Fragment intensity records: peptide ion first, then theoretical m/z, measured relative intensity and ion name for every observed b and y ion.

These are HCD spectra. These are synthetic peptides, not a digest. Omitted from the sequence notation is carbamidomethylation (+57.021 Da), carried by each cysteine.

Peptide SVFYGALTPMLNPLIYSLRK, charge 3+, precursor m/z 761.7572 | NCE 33
147.113 | 20 [y1]
187.108 | 70 [b2]
334.176 | 35 [b3]
495.311 | 8 [y8²⁺]
666.393 | 29 [y5]
722.921 | 100 [y12²⁺]
773.445 | 52 [y13²⁺]
779.477 | 13 [y6]
829.987 | 13 [y14²⁺]
894.016 | 15 [y16²⁺]
975.548 | 17 [y17²⁺]
989.614 | 77 [y8]
1103.657 | 43 [y9]
1216.741 | 21 [y10]
1347.782 | 13 [y11]
1444.834 | 62 [y12]

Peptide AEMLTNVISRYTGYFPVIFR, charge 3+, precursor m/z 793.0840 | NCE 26
175.119 | 6 [y1]
201.087 | 44 [b2]
218.139 | 1 [y3²⁺]
316.200 | 14 [y5²⁺]
322.187 | 1 [y2]
332.127 | 38 [b3]
389.734 | 6 [y6²⁺]
435.271 | 2 [y3]
445.212 | 12 [b4]
534.340 | 4 [y4]
546.259 | 10 [b5]
550.300 | 2 [y9²⁺]
558.298 | 4 [b10²⁺]
631.393 | 55 [y5]
639.829 | 2 [b11²⁺]
660.302 | 4 [b6]
690.353 | 7 [b12²⁺]
709.883 | 9 [y11²⁺]
718.864 | 2 [b13²⁺]
753.399 | 37 [y12²⁺]
759.371 | 11 [b7]
778.461 | 18 [y6]
800.395 | 8 [b14²⁺]
809.941 | 70 [y13²⁺]
859.475 | 51 [y14²⁺]
873.930 | 2 [b15²⁺]
916.496 | 64 [y15²⁺]
941.524 | 8 [y7]
959.487 | 2 [b9]
967.020 | 100 [y16²⁺]
998.546 | 30 [y8]
1023.562 | 49 [y17²⁺]
1089.082 | 47 [y18²⁺]
1099.594 | 11 [y9]
1599.784 | 2 [b14]

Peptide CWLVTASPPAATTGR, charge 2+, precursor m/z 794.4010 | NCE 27
175.119 | 1 [y1]
333.188 | 2 [y3]
347.117 | 53 [b2]
385.711 | 1 [y8²⁺]
434.236 | 3 [y4]
460.201 | 74 [b3]
559.270 | 22 [b4]
660.317 | 7 [b5]
673.363 | 6 [y7]
731.354 | 6 [b6]
770.416 | 87 [y8]
818.387 | 8 [b7]
857.448 | 64 [y9]
928.485 | 44 [y10]
1029.532 | 100 [y11]
1128.601 | 39 [y12]
1241.685 | 21 [y13]

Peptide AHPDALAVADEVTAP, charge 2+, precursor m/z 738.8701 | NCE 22
116.071 | 100 [y1]
187.108 | 62 [y2]
209.103 | 15 [b2]
288.155 | 48 [y3]
481.241 | 17 [b10²⁺]
545.762 | 88 [b11²⁺]
595.296 | 80 [b12²⁺]
645.820 | 87 [b13²⁺]
676.341 | 31 [b7]
681.338 | 92 [b14²⁺]
775.410 | 42 [b8]
846.447 | 22 [b9]
961.474 | 19 [b10]
1090.516 | 30 [b11]
1189.585 | 53 [b12]
1290.632 | 36 [b13]
1361.670 | 36 [b14]

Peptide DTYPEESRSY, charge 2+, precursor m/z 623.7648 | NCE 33
182.081 | 1 [y1]
217.082 | 8 [b2]
269.113 | 1 [y2]
380.145 | 1 [b3]
434.196 | 51 [y7²⁺]
477.198 | 1 [b4]
512.246 | 11 [y4]
515.727 | 6 [y8²⁺]
606.241 | 1 [b5]
641.289 | 19 [y5]
770.332 | 22 [y6]
867.384 | 100 [y7]
978.416 | 1 [b8]
1030.448 | 7 [y8]
1065.448 | 1 [b9]

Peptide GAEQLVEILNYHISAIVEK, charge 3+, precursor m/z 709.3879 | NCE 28
129.066 | 18 [b2]
147.113 | 5 [y1]
258.108 | 30 [b3]
276.155 | 7 [y2]
375.224 | 8 [y3]
386.167 | 15 [b4]
448.764 | 3 [y8²⁺]
488.308 | 2 [y4]
499.251 | 19 [b5]
530.295 | 4 [y9²⁺]
559.345 | 2 [y5]
587.317 | 14 [y10²⁺]
598.320 | 8 [b6]
643.859 | 27 [y11²⁺]
646.377 | 10 [y6]
700.401 | 28 [y12²⁺]
727.362 | 2 [b7]
759.461 | 7 [y7]
764.922 | 70 [y13²⁺]
814.456 | 100 [y14²⁺]
819.928 | 1 [b15²⁺]
840.446 | 2 [b8]
870.998 | 44 [y15²⁺]
896.520 | 12 [y8]
926.004 | 2 [b17²⁺]
935.028 | 12 [y16²⁺]
953.530 | 1 [b9]
990.525 | 1 [b18²⁺]
999.549 | 3 [y17²⁺]
1059.583 | 6 [y9]
1173.626 | 9 [y10]
1286.710 | 5 [y11]
1399.794 | 1 [y12]
1528.837 | 1 [y13]

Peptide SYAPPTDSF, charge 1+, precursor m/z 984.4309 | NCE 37
166.086 | 6 [y1]
251.103 | 19 [b2]
253.118 | 11 [y2]
322.140 | 5 [b3]
368.145 | 5 [y3]
469.193 | 5 [y4]
566.246 | 48 [y5]
617.293 | 2 [b6]
663.298 | 100 [y6]

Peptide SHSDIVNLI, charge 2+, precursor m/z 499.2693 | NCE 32
132.102 | 74 [y1]
225.098 | 30 [b2]
245.186 | 30 [y2]
427.157 | 38 [b4]
540.241 | 100 [b5]
639.310 | 78 [b6]
753.353 | 97 [b7]
866.437 | 21 [b8]

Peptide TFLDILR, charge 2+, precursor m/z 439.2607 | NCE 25
175.119 | 3 [y1]
249.123 | 30 [b2]
288.203 | 2 [y2]
315.203 | 2 [y5²⁺]
362.207 | 2 [b3]
388.737 | 3 [y6²⁺]
401.287 | 11 [y3]
477.234 | 1 [b4]
516.314 | 32 [y4]
590.318 | 1 [b5]
629.398 | 100 [y5]
776.466 | 7 [y6]

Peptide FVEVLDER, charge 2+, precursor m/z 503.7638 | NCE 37
175.119 | 24 [y1]
247.144 | 23 [b2]
266.640 | 1 [y4²⁺]
304.162 | 100 [y2]
316.174 | 1 [y5²⁺]
376.187 | 6 [b3]
419.188 | 10 [y3]
430.230 | 1 [y7²⁺]
475.255 | 1 [b4]
532.273 | 12 [y4]
631.341 | 18 [y5]
760.384 | 43 [y6]
859.452 | 6 [y7]

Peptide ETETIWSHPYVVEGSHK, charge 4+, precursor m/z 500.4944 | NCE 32
147.113 | 7 [y1]
214.616 | 7 [y4²⁺]
231.098 | 26 [b2]
279.138 | 4 [y5²⁺]
284.172 | 14 [y2]
328.672 | 12 [y6²⁺]
339.178 | 3 [y9³⁺]
360.140 | 1 [b3]
371.204 | 6 [y3]
378.206 | 1 [y7²⁺]
384.865 | 2 [y10³⁺]
413.875 | 4 [y11³⁺]
428.225 | 61 [y4]
459.738 | 1 [y8²⁺]
461.188 | 2 [b4]
475.902 | 12 [y12³⁺]
508.264 | 31 [y9²⁺]
513.597 | 7 [y13³⁺]
541.251 | 1 [b9²⁺]
557.268 | 80 [y5]
576.793 | 30 [y10²⁺]
620.309 | 37 [y11²⁺]
622.783 | 1 [b10²⁺]
656.336 | 43 [y6]
713.349 | 100 [y12²⁺]
755.405 | 15 [y7]
769.891 | 11 [y13²⁺]
820.415 | 7 [y14²⁺]
918.468 | 7 [y8]
1015.521 | 63 [y9]
1152.580 | 1 [y10]
1239.612 | 2 [y11]
1244.558 | 1 [b10]

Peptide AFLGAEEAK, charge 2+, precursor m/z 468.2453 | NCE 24
147.113 | 4 [y1]
218.150 | 5 [y2]
219.113 | 59 [b2]
332.197 | 8 [b3]
347.193 | 3 [y3]
359.193 | 21 [y7²⁺]
389.218 | 5 [b4]
432.727 | 6 [y8²⁺]
460.255 | 1 [b5]
476.235 | 4 [y4]
547.272 | 9 [y5]
589.298 | 1 [b6]
604.294 | 89 [y6]
717.378 | 100 [y7]
789.378 | 1 [b8]
864.446 | 3 [y8]